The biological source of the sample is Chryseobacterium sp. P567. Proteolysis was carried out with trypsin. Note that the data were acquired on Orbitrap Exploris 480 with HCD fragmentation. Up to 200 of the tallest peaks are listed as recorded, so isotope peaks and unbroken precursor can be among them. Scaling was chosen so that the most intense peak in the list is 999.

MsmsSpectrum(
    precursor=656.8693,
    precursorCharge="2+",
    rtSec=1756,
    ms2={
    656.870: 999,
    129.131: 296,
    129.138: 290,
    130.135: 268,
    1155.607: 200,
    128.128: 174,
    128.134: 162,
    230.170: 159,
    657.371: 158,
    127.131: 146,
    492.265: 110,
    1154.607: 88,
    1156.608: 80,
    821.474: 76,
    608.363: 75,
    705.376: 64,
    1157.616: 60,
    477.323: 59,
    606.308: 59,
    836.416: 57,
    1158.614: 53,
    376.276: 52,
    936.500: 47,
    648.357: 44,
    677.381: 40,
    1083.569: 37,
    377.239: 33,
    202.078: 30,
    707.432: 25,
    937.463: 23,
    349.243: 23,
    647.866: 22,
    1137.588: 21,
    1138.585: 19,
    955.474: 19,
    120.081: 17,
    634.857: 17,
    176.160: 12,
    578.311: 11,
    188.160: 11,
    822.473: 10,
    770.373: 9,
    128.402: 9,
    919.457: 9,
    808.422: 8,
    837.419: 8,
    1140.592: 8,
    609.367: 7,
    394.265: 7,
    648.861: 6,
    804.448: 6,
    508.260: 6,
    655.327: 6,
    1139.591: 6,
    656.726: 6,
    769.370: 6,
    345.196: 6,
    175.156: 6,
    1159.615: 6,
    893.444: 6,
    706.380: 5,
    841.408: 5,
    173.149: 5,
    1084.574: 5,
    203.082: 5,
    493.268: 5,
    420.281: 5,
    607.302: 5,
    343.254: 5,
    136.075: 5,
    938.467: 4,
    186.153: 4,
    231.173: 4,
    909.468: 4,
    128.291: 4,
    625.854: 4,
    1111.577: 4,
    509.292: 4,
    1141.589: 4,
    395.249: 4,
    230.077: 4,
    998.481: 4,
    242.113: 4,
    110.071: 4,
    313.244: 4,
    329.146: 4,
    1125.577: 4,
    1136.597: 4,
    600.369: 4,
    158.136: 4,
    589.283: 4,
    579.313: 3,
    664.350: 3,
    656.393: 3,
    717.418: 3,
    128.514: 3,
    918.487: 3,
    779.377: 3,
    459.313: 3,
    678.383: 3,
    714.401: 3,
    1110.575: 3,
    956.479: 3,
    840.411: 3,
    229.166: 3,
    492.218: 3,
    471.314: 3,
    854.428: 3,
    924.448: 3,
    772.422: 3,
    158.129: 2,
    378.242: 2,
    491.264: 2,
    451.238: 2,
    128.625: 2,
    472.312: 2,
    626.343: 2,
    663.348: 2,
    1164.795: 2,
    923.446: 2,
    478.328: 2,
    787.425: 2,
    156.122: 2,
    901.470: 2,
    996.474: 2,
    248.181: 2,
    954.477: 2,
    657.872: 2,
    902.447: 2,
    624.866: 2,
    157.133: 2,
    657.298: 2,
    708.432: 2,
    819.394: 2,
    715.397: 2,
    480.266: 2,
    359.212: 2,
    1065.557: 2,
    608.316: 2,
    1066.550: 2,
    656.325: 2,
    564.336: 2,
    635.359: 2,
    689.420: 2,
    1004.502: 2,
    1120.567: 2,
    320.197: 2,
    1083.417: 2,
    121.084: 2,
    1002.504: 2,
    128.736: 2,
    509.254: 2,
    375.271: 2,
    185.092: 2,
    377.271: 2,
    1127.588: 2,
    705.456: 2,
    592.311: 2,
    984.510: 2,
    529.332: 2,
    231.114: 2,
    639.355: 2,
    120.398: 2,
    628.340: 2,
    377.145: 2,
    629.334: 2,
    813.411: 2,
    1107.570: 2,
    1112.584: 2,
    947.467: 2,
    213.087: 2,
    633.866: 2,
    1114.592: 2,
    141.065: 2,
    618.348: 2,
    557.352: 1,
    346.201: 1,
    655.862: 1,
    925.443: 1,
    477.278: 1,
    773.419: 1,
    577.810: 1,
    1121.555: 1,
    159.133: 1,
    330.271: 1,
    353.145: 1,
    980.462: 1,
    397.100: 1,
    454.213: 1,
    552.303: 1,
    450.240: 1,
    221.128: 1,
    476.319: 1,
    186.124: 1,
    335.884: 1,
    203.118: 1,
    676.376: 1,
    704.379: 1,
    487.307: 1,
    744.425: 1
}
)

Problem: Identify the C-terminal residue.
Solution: Residue: lysine (K).

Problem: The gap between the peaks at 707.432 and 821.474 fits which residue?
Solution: Observed difference: 114.042. Matching residue: asparagine (N). Residue mass: 114.043.

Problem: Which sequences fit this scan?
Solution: [TMT6plex]-FDNVMTK[TMT6plex] 0.99

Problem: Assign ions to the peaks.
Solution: 120.081 (immonium F), 121.084 (immonium F 13C), 127.131 (tag reporter), 128.128 (tag reporter), 128.134 (tag reporter), 129.131 (tag reporter), 129.138 (tag reporter), 130.135 (tag reporter), 230.077 (int(DN)), 230.170 (cleaved tag), 231.114 (int(VM)), 231.173 (cleaved tag 13C), 329.146 (int(DNV)), 349.243 (a1), 376.276 (y1), 377.239 (b1), 378.242 (b1 13C), 459.313 (y2-H2O), 477.323 (y2), 478.328 (y2 13C), 492.265 (b2), 493.268 (b2 13C), 578.311 (a3), 579.313 (a3 13C), 589.283 (b3-NH3), 606.308 (b3), 608.363 (y3), 609.367 (y3 13C), 647.866 (prec-H2O^2), 648.357 (prec-NH3^2), 648.861 (prec-NH3^2 13C), 656.870 (prec^2), 657.371 (prec^2 13C), 657.872 (prec^2 13C2), 677.381 (a4), 678.383 (a4 13C), 689.420 (y4-H2O), 705.376 (b4), 706.380 (b4 13C), 707.432 (y4), 708.432 (y4 13C), 804.448 (y5-NH3), 808.422 (a5), 819.394 (b5-NH3), 821.474 (y5), 822.473 (y5 13C), 836.416 (b5), 837.419 (b5 13C), 909.468 (a6), 918.487 (y6-H2O), 919.457 (b6-H2O), 936.500 (y6), 937.463 (b6), 938.467 (b6 13C)

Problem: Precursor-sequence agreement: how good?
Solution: Against the calculated m/z of 656.8704, the error is -1.7 ppm.

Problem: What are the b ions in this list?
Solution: b1, b2, b3, b4, b5 and b6.